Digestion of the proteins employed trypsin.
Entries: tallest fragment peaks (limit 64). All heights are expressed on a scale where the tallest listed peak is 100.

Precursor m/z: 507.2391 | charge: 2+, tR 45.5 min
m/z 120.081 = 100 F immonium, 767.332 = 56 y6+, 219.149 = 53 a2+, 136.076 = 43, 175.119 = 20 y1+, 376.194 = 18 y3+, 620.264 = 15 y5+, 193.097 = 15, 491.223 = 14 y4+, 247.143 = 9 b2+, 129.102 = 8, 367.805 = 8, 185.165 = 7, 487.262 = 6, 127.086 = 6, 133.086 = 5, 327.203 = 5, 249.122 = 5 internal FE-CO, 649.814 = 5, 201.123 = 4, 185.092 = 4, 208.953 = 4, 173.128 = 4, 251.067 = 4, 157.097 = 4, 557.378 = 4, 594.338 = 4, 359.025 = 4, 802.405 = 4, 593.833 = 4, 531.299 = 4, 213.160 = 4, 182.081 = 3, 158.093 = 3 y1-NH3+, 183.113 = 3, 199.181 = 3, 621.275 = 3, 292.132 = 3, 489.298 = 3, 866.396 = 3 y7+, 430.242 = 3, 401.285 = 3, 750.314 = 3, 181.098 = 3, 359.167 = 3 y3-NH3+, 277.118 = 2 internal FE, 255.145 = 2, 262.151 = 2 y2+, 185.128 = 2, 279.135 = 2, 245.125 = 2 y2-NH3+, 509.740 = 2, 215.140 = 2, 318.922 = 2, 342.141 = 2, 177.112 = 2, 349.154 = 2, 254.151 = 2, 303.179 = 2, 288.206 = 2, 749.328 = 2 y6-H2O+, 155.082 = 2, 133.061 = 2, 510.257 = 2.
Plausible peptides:
- FVFEDNSR: 99%
Precursor mass error: +2.2 ppm | Share of listed intensity explained: 58% | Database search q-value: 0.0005 | Source protein: phosphoglucomutase (alpha-D-glucose-1,6-bisphosphate-dependent) (PTSG_01381, F2U065) | Protein positions: 469-476 | Stretches of unproven order: none